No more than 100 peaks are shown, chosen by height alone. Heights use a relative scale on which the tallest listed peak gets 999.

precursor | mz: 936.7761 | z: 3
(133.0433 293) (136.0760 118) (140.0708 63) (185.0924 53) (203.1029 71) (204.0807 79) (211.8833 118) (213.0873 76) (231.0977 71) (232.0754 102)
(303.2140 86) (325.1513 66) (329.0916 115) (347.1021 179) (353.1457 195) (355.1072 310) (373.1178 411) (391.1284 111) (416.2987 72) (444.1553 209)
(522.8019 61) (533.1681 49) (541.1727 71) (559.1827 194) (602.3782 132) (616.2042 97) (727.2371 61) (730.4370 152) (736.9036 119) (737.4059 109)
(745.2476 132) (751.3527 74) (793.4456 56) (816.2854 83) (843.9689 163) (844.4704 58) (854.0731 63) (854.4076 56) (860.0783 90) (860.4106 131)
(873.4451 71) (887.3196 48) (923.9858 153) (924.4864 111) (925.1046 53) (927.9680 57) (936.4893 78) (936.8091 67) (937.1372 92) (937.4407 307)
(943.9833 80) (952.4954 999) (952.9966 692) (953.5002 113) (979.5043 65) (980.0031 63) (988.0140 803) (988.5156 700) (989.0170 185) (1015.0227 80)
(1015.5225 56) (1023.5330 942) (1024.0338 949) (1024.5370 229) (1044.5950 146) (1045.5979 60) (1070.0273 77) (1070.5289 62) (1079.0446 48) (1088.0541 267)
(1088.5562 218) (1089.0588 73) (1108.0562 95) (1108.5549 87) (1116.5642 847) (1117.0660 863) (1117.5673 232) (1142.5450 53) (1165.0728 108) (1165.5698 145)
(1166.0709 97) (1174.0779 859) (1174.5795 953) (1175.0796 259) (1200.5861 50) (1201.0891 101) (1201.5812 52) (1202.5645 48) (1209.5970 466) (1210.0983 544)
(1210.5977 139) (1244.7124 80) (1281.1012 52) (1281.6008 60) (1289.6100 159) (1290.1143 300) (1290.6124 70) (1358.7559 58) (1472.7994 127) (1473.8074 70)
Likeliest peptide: ETC(cam)ADGEAAGC(cam)TINNSLSNIQWLRK
Estimated confidence: very strong
PTMs: carbamidomethylation on C3 and carbamidomethylation on C11
Bonds covered: 19 of 24
Protein's organism: Homo sapiens
Annotation: 133.0433 immonium C(cam), 203.1029 a(2), 204.0807 internal C(cam)A-28, 213.0873 b(2)-18, 231.0977 b(2), 232.0754 internal C(cam)A, 303.2140 y(2), 347.1021 internal C(cam)AD, 373.1178 b(3)-18, 391.1284 b(3), 416.2987 y(3), 444.1553 b(4)-18, 522.8019 y(8)(2+), 559.1827 b(5)-18, 602.3782 y(4), 616.2042 b(6)-18, 730.4370 y(5), 736.9036 y(12)(2+), 737.4059 y(12)(2+) isotope, 745.2476 b(7)-18, 793.4456 y(13)(2+), 816.2854 b(8)-18, 843.9689 y(14)(2+), 844.4704 y(14)(2+) isotope, 860.0783 y(23)(3+), 860.4106 y(23)(3+) isotope, 887.3196 b(9)-18, 923.9858 y(15)(2+), 924.4864 y(15)(2+) isotope, 943.9833 y(16)-17(2+), 952.4954 y(16)(2+), 952.9966 y(16)(2+) isotope, 953.5002 y(16)(2+) 2nd isotope, 979.5043 y(17)-17(2+), 980.0031 y(17)-17(2+) isotope, 988.0140 y(17)(2+), 988.5156 y(17)(2+) isotope, 989.0170 y(17)(2+) 2nd isotope, 1015.0227 y(18)-17(2+), 1015.5225 y(18)-17(2+) isotope, 1023.5330 y(18)(2+), 1024.0338 y(18)(2+) isotope, 1024.5370 y(18)(2+) 2nd isotope, 1044.5950 y(8), 1045.5979 y(8) isotope, 1079.0446 y(19)-18(2+), 1088.0541 y(19)(2+), 1088.5562 y(19)(2+) isotope, 1089.0588 y(19)(2+) 2nd isotope, 1108.0562 y(20)-17(2+), 1108.5549 y(20)-17(2+) isotope, 1116.5642 y(20)(2+), 1117.0660 y(20)(2+) isotope, 1117.5673 y(20)(2+) 2nd isotope, 1165.0728 y(21)-18(2+), 1165.5698 y(21)-18(2+) isotope, 1166.0709 y(21)-18(2+) 2nd isotope, 1174.0779 y(21)(2+), 1174.5795 y(21)(2+) isotope, 1175.0796 y(21)(2+) 2nd isotope, 1200.5861 y(22)-18(2+), 1201.0891 y(22)-17(2+), 1201.5812 y(22)-17(2+) isotope, 1209.5970 y(22)(2+), 1210.0983 y(22)(2+) isotope, 1210.5977 y(22)(2+) 2nd isotope, 1244.7124 y(10), 1281.1012 y(23)-17(2+), 1281.6008 y(23)-17(2+) isotope, 1289.6100 y(23)(2+), 1290.1143 y(23)(2+) isotope, 1290.6124 y(23)(2+) 2nd isotope, 1358.7559 y(11), 1472.7994 y(12), 1473.8074 y(12) isotope

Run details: Species sampled: Homo sapiens. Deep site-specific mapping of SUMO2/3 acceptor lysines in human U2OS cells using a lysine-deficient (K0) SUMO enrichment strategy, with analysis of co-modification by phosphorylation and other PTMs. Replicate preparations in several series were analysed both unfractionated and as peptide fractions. Sample details: strain: U2OS; material: cells; method: Q Exactive HF; fraction: F5. For digestion, trypsin was used. Fragmentation was done with HCD.